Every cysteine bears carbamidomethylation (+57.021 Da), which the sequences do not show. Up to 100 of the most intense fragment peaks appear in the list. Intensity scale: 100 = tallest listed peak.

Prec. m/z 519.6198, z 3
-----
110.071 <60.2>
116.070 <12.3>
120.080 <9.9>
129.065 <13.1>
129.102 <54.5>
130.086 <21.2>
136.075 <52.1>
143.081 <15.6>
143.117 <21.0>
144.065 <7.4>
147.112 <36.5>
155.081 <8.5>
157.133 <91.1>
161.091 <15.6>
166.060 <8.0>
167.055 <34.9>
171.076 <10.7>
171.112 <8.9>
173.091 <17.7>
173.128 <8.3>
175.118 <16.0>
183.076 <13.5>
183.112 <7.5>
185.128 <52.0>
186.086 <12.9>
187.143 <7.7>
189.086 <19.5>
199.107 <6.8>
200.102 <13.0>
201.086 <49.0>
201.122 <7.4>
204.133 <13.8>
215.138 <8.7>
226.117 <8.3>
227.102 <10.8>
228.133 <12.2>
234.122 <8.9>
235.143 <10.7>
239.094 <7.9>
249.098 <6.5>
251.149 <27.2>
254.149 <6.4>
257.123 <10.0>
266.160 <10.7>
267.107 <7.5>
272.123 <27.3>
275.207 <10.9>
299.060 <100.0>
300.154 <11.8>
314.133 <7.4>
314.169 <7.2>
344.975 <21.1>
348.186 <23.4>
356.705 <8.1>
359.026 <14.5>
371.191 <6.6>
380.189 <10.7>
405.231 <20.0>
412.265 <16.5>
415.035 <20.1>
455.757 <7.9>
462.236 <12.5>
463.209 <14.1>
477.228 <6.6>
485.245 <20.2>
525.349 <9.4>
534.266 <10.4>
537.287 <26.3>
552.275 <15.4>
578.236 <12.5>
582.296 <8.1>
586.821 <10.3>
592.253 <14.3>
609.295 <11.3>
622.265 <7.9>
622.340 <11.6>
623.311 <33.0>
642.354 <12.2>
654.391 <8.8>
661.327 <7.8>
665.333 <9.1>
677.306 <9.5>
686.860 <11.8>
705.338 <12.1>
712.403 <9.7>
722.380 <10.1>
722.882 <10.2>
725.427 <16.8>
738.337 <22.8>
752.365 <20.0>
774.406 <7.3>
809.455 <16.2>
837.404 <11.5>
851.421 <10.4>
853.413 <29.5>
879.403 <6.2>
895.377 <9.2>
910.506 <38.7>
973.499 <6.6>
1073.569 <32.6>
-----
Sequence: LAEAVYGQAEIHKK (99%)
Molecular formula: C70H113N19O21
Intensity explained: 38%
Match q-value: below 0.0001
Protein match: G3BP stress granule assembly factor 2b (G3BP2, A0A671WR87)
Protein positions: 51-64
Protein's organism: Sparus aurata
Precursor neutral mass: 1555.838 Da
Order not shown by the fragments: G7-Q8
Peak identities:
110.071  imm. H
129.102  y1-H2O
130.086  y1-NH3
136.075  imm. Y
147.112  y1
157.133  a2
185.128  b2
257.123  GQA internal
272.123  AEA internal
275.207  y2
300.154  EAV internal
314.169  b3
371.191  AEAV internal
412.265  y3
455.757  y8++
525.349  y4
537.287  y9++
586.821  y10++
622.340  y11++
654.391  y5
686.860  y12++
722.380  y13++
722.882  y13++ M+1
725.427  y6
910.506  y8
1073.569  y9
Apparently also in the isolation window: LHETAAM(+15.99)AAQHSMVDDGSGK [z=4] - y2 204.133, b2 251.149, y4 348.186, b3 380.189, y5 463.209, b5 552.275, y6 578.236, b6 623.311, y7 677.306, y9 895.377

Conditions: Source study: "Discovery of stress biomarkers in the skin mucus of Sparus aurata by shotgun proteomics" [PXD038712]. The sample under study is from Sparus aurata. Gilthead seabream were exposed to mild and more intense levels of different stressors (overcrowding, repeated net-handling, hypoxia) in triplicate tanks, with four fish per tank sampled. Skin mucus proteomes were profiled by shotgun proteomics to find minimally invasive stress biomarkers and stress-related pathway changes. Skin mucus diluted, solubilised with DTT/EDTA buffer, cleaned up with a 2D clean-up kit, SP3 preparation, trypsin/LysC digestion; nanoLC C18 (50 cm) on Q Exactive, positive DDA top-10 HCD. Digestion was done with trypsin. Tandem mass spectra were obtained on Q Exactive.